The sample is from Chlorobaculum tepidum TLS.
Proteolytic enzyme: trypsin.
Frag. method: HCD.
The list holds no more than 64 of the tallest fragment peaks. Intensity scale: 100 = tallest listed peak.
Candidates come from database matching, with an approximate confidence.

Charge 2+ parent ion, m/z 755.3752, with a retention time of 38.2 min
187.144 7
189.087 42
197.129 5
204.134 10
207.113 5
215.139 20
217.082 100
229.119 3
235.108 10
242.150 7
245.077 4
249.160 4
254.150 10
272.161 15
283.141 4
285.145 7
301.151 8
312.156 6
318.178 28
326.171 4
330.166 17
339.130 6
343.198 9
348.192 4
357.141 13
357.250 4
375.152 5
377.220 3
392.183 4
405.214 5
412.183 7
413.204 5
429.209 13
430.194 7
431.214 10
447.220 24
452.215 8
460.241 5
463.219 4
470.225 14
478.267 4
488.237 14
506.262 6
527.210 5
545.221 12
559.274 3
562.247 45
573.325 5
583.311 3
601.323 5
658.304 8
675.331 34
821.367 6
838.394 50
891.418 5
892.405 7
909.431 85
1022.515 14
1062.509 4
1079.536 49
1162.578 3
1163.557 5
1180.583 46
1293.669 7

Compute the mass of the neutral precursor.
M = (m/z − 1.00728) × 2 = 1508.736 Da.

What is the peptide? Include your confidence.
SEITGIAYIDENGK, 99%

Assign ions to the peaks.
{"int(IT-CO)": 187.144, "a2": 189.087, "int(IT-H2O)": 197.129, "y2": 204.134, "int(AY-CO)": 207.113, "int(IT)": 215.139, "b2": 217.082, "int(ID)": 229.119, "int(AY)": 235.108, "int(GIA)": 242.150, "int(DE)": 245.077, "int(ITG-H2O)": 254.150, "int(ITG)": 272.161, "y3-NH3": 301.151, "b3-H2O": 312.156, "y3": 318.178, "b3": 330.166, "int(TGIA)": 343.198, "int(IAY)": 348.192, "int(YID)": 392.183, "int(GIAY)": 405.214, "b4-H2O": 413.204, "y4-H2O": 429.209, "y4-NH3": 430.194, "b4": 431.214, "y4": 447.220, "a5": 460.241, "int(AYID)": 463.219, "b5-H2O": 470.225, "b5": 488.237, "y5-NH3": 545.221, "y5": 562.247, "a6": 573.325, "b6-H2O": 583.311, "b6": 601.323, "y6-NH3": 658.304, "y6": 675.331, "y7-NH3": 821.367, "y7": 838.394, "y8-H2O": 891.418, "y8-NH3": 892.405, "y8": 909.431, "y9": 1022.515, "y10-NH3": 1062.509, "y10": 1079.536, "y11-H2O": 1162.578, "y11-NH3": 1163.557, "y11": 1180.583, "y12": 1293.669}